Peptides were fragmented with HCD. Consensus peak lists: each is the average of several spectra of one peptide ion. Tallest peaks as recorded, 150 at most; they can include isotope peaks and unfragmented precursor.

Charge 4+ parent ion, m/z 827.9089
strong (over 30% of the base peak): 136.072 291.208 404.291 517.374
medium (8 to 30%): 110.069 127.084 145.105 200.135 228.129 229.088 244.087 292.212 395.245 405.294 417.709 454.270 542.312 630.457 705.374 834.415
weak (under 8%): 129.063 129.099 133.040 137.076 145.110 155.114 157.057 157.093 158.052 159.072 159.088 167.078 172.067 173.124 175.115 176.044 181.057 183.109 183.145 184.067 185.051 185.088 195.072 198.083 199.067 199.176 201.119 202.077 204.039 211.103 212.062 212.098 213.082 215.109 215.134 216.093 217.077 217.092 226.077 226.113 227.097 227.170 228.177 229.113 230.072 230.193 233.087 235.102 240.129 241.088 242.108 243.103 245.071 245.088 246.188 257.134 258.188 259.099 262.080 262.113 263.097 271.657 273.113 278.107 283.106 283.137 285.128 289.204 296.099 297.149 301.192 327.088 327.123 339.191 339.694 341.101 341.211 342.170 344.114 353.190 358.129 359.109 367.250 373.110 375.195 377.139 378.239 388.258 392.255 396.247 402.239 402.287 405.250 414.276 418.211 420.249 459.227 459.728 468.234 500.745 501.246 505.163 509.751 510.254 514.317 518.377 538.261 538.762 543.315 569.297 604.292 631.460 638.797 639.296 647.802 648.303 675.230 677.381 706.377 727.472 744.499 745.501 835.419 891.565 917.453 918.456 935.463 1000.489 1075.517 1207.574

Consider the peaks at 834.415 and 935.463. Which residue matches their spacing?
That is a gap of 101.048, so it matches threonine (T) (residue mass 101.048).

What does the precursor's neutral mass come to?
3307.606 Da. Working: subtract the proton mass 1.00728 from the m/z, then multiply by 4.

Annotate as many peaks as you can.
- imm(H), 110.07
- imm(Y), 136.07
- imm(Y) isotope, 137.08
- tag ion, 145.11
- internal-TG, 159.07
- internal-GN, 172.07
- internal-SL-28, 173.12
- internal-SL-18, 183.11
- internal-NS-18, 184.07
- internal-LL-28, 199.18
- internal-LN-28, 200.14
- internal-SL, 201.12
- internal-NS, 202.08
- internal-NE-28, 216.09
- internal-NE-18, 226.08
- internal-LL, 227.17
- internal-LN, 228.13
- internal-NN, 229.09
- internal-ND, 230.07
- a1, 230.19
- internal-DF-28, 235.10
- internal-GNS-18, 241.09
- internal-NE, 244.09
- internal-NE isotope, 245.09
- internal-HF-28, 257.13
- b1, 258.19
- internal-GNS, 259.10
- internal-NM[Oxidation], 262.08
- internal-FN, 262.11
- internal-DF, 263.10
- b3^2+, 271.66
- internal-TGN, 273.11
- internal-YN, 278.11
- internal-HF, 285.13
- y1, 291.21
- y1 isotope, 292.21
- internal-NLL, 341.21
- internal-NND, 344.11
- b4^2+, 353.19
- internal-NEN, 358.13
- a2, 367.25
- internal-FNL, 375.20
- internal-NDF, 377.14
- b2, 395.25
- b2 isotope, 396.25
- y2, 404.29
- y2 isotope, 405.29
- b5^2+, 417.71
- b5^2+ isotope, 418.21
- b6-18^2+, 459.23
- b6-18^2+ isotope, 459.73
- b6^2+, 468.23
- internal-NENM[Oxidation], 505.16
- b7-18^2+, 509.75
- b7-18^2+ isotope, 510.25
- a3, 514.32
- y3, 517.37
- y3 isotope, 518.38
- b8-18^2+, 538.26
- b8-18^2+ isotope, 538.76
- b3, 542.31
- b3 isotope, 543.32
- b9^2+, 604.29
- y4, 630.46
- y4 isotope, 631.46
- b10-18^2+, 638.80
- b10-18^2+ isotope, 639.30
- b10^2+, 647.80
- b10^2+ isotope, 648.30
- a4, 677.38
- b4, 705.37
- b4 isotope, 706.38
- y5-17, 727.47
- y5, 744.50
- y5 isotope, 745.50
- b5, 834.42
- b5 isotope, 835.42
- y6, 891.57
- b6-18, 917.45
- b6-18 isotope, 918.46
- b6, 935.46
- b8-18, 1075.52
- b9, 1207.57

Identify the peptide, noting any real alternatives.
[iTRAQ4plex]-LHFYETTGNSLNENM[Oxidation]YNNDFNLLLK[iTRAQ4plex] (confidence 99%)

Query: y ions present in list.
y1, y2, y3, y4, y5 and y6.

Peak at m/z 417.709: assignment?
Peak at m/z 417.709, assigned b5^2+: the first 5 residues (LHFYE), charge 2+.

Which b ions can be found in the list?
b1, b2, b3, b4, b5, b6, b9 and b10.